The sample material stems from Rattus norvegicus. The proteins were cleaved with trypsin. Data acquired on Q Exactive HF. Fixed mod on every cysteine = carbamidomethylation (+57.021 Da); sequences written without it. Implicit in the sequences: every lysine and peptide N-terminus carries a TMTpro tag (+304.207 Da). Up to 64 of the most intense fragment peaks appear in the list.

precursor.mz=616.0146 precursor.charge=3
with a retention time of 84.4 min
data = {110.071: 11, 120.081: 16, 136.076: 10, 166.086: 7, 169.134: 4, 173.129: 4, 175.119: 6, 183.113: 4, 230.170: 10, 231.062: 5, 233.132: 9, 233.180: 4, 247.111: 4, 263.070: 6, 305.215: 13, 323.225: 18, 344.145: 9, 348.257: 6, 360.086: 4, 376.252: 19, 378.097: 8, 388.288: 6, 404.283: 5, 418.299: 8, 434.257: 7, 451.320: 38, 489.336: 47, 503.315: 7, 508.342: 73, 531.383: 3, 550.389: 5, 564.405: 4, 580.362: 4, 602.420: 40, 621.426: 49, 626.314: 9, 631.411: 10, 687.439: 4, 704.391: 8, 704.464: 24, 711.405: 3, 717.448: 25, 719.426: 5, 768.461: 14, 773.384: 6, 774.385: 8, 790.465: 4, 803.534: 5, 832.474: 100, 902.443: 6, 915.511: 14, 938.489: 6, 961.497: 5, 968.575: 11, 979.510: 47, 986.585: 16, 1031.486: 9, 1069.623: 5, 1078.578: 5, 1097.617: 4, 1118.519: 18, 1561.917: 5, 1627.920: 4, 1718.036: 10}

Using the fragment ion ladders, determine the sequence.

The 3+ precursor ion, m/z 616.0146, has neutral mass 1845.022 Da.

Start at 19.018 (water plus a proton) and follow the y series from the C-terminus:
y1 451.320: +432.302 = K(+304.21)
y2 508.342: +57.022 = G
y3 621.426: +113.084 = L/I
y4 768.461: +147.035 = M(+15.99)
Remainder from the last y ion to MH+: 1077.57 = a stretch of undetermined residues

b series read N-terminus first; origin at a proton (1.007):
b1 376.252: +375.245 = A with the terminal +304.21
b2 489.336: +113.084 = L/I
b3 602.420: +113.084 = L/I
b4 717.448: +115.028 = D
b5 832.474: +115.026 = D
b6 979.510: +147.036 = M(+15.99)
b7 1078.578: +99.068 = V

So the match is AILDDM[+15.9949]VM[+15.9949]LGK, and its mass works out to 1845.024 Da. The ladders do not distinguish L from I.

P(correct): 99%
Interpreted peaks:
* 451.320 = y1+ +K
* 508.342 = y2+ +G
* 621.426 = y3+ +L
* 768.461 = y4+ +M[+15.9949]
* 376.252 = b1+ +A
* 489.336 = b2+ +I
* 602.420 = b3+ +L
* 717.448 = b4+ +D
* 832.474 = b5+ +D
* 979.510 = b6+ +M[+15.9949]
* 1078.578 = b7+ +V
* 704.464 = y4-CH4SO+
* 803.534 = y5-CH4SO+
* 915.511 = b6-CH4SO+
* 961.497 = b6-H2O+
* 348.257 = a1+
* 231.062 = internal-DD
* 247.111 = internal-M[+15.9949]V
* 263.070 = internal-DM[+15.9949]
* 344.145 = internal-LDD
* 378.097 = internal-DDM[+15.9949]
* 305.215 = whole tag